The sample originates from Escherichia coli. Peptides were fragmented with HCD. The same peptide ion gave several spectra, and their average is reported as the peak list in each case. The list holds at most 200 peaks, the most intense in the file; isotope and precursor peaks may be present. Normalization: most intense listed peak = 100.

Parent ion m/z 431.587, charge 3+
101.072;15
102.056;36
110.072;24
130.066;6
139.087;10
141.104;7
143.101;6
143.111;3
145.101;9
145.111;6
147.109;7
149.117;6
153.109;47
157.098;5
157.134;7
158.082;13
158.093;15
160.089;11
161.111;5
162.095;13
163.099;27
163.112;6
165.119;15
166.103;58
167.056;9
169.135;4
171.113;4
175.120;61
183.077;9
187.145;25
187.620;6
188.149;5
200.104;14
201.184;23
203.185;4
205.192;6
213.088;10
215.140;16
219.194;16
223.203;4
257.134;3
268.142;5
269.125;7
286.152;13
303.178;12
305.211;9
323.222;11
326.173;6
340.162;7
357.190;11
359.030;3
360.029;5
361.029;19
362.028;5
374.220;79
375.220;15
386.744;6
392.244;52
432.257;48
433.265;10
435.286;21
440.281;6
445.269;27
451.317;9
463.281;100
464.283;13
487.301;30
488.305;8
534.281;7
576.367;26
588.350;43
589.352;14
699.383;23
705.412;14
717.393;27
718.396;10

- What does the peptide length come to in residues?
  It has 9 residues.

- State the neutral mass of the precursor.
  1291.739 Da = 3 × (m/z − 1.00728).

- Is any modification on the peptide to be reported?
  Modified: yes (an iTRAQ 8-plex tag on the N-terminus).

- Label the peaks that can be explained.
  175.120 y_1 +R
303.178 y_2 +Q
374.220 y_3 +A
487.301 y_4 +L
588.350 y_5 +T
717.393 y_6 +E
392.244 b_1 +(itraq8)-S
463.281 b_2 +A
576.367 b_3 +L
705.412 b_4 +E
158.093 y_1-NH3
286.152 y_2-NH3
357.190 y_3-NH3
699.383 y_6-H2O
445.269 b_2-H2O
435.286 a_2
187.145 internal-TL-CO
200.104 internal-AQ
215.140 internal-TL
101.072 imm Q
102.056 imm E
305.211 intact tag
188.149 internal-TL-CO isotope
375.220 y_3 isotope
464.283 b_2 isotope
488.305 y_4 isotope
589.352 y_5 isotope
718.396 y_6 isotope

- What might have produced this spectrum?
  (itraq8)-SALETLAQR (prob. 99%)